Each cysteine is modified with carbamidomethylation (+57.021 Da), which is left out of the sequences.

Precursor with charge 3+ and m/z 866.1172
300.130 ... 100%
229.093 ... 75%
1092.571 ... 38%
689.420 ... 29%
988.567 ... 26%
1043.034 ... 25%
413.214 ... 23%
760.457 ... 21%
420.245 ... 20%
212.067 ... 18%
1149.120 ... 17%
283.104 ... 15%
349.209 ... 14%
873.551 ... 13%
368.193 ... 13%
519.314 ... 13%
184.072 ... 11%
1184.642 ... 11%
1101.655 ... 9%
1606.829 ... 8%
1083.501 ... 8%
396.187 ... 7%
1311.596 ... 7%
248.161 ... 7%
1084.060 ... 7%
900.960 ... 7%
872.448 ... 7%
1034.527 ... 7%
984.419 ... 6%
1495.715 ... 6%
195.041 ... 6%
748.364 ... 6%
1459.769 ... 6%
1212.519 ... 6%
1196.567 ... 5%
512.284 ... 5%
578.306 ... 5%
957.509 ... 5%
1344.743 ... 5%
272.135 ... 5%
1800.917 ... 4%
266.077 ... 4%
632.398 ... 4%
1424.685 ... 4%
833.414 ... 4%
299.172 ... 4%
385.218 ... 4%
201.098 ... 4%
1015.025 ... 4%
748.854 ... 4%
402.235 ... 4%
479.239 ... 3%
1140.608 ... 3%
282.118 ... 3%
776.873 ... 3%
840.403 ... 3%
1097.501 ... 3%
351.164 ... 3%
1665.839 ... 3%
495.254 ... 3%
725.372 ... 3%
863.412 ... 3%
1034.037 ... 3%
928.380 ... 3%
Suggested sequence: NNAIVGNIGHFDNEIDLAGLVATTK
Reliability: 0.99
Modifications: none
Elemental formula: C113H182N32O38
Intensity explained: 80%
Bond coverage: 19 of 24
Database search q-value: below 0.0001
Source protein: Adenosylhomocysteinase (SAH1, D7G8Q4)
Protein's organism: Ectocarpus siliculosus
Precursor neutral mass: 2595.330 Da
Residues the ladder does not order: G6-N7, N13-E14, D16-L17, T24-K25
Explained peaks: {"a2": 201.098, "b2-NH3": 212.067, "b2": 229.093, "y2": 248.161, "a3": 272.135, "b3-H2O": 282.118, "b3-NH3": 283.104, "internal NAI": 299.172, "b3": 300.130, "y3": 349.209, "a4": 385.218, "b4-NH3": 396.187, "y4-H2O": 402.235, "b4": 413.214, "y4": 420.245, "b5-NH3": 495.254, "b5": 512.284, "y5": 519.314, "y6": 632.398, "y7": 689.420, "y8": 760.457, "y16 2+": 872.448, "y17 2+": 900.960, "y18 2+": 957.509, "y10": 988.567, "y20-H2O 2+": 1034.037, "y20-NH3 2+": 1034.527, "y20 2+": 1043.034, "y21-NH3 2+": 1084.060, "y21 2+": 1092.571, "y11": 1101.655, "y22-NH3 2+": 1140.608, "y22 2+": 1149.120, "y23 2+": 1184.642, "y13": 1344.743, "y14": 1459.769, "y15": 1606.829, "y17": 1800.917}

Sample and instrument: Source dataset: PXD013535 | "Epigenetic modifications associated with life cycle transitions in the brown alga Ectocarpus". The biological material was derived from Ectocarpus siliculosus. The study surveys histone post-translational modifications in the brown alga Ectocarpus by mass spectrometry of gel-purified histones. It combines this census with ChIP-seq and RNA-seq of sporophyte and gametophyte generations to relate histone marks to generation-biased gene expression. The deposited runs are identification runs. Experimental condition: strain: Ec32; material: histones from isolated nuclei; extract: acid-extracted histones, SDS-PAGE gel band, protease digest. Protein cleavage by trypsin. Instrument: Q Exactive HF-X (fragmentation by HCD).